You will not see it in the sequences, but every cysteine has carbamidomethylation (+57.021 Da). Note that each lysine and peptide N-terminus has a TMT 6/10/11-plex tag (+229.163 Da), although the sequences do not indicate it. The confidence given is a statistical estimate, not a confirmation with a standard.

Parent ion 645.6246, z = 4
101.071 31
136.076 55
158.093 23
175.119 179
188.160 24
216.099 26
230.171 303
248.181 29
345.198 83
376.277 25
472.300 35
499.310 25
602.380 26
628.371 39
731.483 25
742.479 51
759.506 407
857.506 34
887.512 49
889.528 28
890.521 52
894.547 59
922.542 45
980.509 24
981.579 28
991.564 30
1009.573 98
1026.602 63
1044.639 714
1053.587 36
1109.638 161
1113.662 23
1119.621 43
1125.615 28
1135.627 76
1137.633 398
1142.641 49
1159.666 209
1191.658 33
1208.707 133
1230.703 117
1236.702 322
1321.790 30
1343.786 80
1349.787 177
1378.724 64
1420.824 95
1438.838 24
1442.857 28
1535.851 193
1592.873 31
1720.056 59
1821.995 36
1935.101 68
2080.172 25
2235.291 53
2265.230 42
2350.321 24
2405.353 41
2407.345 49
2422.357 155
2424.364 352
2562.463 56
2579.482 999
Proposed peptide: DGKYSQVLAN[Deamidated]GLDNKLR
ID confidence: 0.99
Lower-ranked matches: none found
Modified residues: deamidation on N10
Elemental formula: C105[13C]12H194N27[15N]3O34
Theoretical neutral mass: 2578.4687 Da
Explained intensity: 77%
Backbone bonds with an ion: 11 of 16
Protein: Small ribosomal subunit protein uS13 (RPS18, P62269)
Residues whose order the peaks leave open: G2-Y4, L12-D13, N14-L16
What each peak is:
m/z 175.119: y1
m/z 759.506: y4
m/z 1044.639: y7
m/z 1159.666: y8
m/z 1230.703: y9
m/z 1343.786: y10
m/z 1442.857: y11
m/z 2235.291: y16
m/z 345.198: b1
m/z 922.542: b4
m/z 1009.573: b5
m/z 1137.633: b6
m/z 1236.702: b7
m/z 1349.787: b8
m/z 1420.824: b9
m/z 1535.851: b10
m/z 1592.873: b11
m/z 2405.353: b16
m/z 158.093: y1-NH3
m/z 742.479: y4-NH3
m/z 857.506: y5-NH3
m/z 1142.641: y8-NH3
m/z 1109.638: y16-NH3^2
m/z 991.564: b5-H2O
m/z 1119.621: b6-H2O
m/z 731.483: a3
m/z 894.547: a4
m/z 981.579: a5
m/z 1208.707: a7
m/z 1321.790: a8
m/z 2579.482: precursor
m/z 216.099: internal SQ
m/z 101.071: imm Q
m/z 136.076: imm Y
m/z 230.171: intact tag

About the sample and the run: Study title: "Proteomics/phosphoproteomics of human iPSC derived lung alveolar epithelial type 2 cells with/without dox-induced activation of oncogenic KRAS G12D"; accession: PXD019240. This one is from Homo sapiens. Sample details: strain: iPSC line with NKX2-1 GFP and SFTPC tdTomato reporters; material: iPSC-derived alveolar epithelial type 2 cells; genotype: doxycycline-inducible KRAS G12D in AAVS1; extract: whole proteome; tmt mix: doxycycline vs vehicle. For digestion, trypsin was used. Mass spectrometer used: Q Exactive HF-X. The peak lists were processed by MaxQuant, which moves fragments of known charge to their 1+ m/z.